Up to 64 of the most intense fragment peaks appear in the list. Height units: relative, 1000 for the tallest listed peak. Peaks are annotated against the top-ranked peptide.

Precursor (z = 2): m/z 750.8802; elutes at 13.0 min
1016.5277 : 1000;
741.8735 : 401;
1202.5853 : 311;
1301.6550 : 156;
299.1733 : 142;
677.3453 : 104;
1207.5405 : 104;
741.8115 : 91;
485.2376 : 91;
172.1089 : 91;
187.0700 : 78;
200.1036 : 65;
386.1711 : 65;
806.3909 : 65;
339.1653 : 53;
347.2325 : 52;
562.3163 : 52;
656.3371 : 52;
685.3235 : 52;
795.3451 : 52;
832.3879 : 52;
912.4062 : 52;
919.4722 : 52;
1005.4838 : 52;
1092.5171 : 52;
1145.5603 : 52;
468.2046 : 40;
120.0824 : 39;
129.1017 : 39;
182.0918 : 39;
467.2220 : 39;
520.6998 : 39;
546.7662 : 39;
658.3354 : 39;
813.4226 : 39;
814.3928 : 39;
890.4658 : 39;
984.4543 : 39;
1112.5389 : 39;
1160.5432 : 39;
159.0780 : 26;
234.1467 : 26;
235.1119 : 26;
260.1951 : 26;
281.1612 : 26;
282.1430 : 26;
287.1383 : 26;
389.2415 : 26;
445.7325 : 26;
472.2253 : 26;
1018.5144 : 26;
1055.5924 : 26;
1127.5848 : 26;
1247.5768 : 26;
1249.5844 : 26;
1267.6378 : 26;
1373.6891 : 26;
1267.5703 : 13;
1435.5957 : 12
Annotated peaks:
- y1-H2O, 129.1017
- internal-GE-CO, 159.0780
- a2, 172.1089
- b2-H2O, 182.0918
- internal-GE, 187.0700
- b2, 200.1036
- y2, 234.1467
- b3-H2O, 281.1612
- b3-NH3, 282.1430
- b3, 299.1733
- b4-NH3, 339.1653
- b5-H2O, 467.2220
- b5-NH3, 468.2046
- b5, 485.2376
- y5, 562.3163
- y6, 677.3453
- precursor-H2O++, 741.8735
- y7, 806.3909
- y8, 919.4722
- y9, 1016.5277
- y10, 1145.5603
- y11, 1202.5853
- b12-H2O, 1249.5844
- b12, 1267.6378
- y12, 1301.6550
Proposed sequence: QAVGEPLEDTQVSK
ID confidence: 99%
Alternatives: -
Monoisotopic mass: 1499.7468 Da; Intensity explained: 69%; Order not fixed by the main ion series: Q1-A2, T10-V12, S13-K14

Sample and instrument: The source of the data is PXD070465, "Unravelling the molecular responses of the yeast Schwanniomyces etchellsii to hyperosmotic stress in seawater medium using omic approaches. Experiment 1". Conditions of this sample: organism: Schwanniomyces etchellsii; strain: CECT 11406; material: yeast cells. Digested with trypsin. The instrument used was TripleTOF 6600+.